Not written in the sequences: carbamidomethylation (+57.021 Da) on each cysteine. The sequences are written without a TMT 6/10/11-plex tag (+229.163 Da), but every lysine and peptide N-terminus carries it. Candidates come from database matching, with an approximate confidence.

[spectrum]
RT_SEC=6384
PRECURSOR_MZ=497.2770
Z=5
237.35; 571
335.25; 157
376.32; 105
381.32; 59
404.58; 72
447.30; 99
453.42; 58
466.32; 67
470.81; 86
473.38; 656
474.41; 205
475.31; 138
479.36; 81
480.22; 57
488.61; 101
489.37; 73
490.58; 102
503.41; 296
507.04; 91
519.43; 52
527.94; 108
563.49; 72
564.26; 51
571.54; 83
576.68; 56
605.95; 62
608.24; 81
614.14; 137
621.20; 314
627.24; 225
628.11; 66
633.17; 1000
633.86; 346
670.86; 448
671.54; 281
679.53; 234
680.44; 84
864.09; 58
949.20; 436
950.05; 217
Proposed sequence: HSVDGESLSSELQQLGLPK
Match confidence: confident
Molecular formula: C102[13C]8H182N26[15N]2O36; Monoisotopic mass: 2481.3481 Da; Error: +0.2 ppm
Explained peaks:
* 237.35 = y2^2+
* 376.32 = y1
* 473.38 = y2
* 474.41 = y2 isotope
* 507.04 = y7^2+
* 527.94 = b8^2+
* 563.49 = y8^2+
* 571.54 = b9^2+
* 605.95 = b10-H2O^2+
* 671.54 = y10^2+
* 679.53 = b11^2+
* 864.09 = b14^2+
* 949.20 = b16^2+

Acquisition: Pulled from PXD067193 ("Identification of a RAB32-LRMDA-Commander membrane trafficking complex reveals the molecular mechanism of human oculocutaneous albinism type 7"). organism=Homo sapiens. The peptides come from proteins digested with trypsin. The experiment used CID for fragmentation. MS2 resolution: low (0.5 m/z tolerance).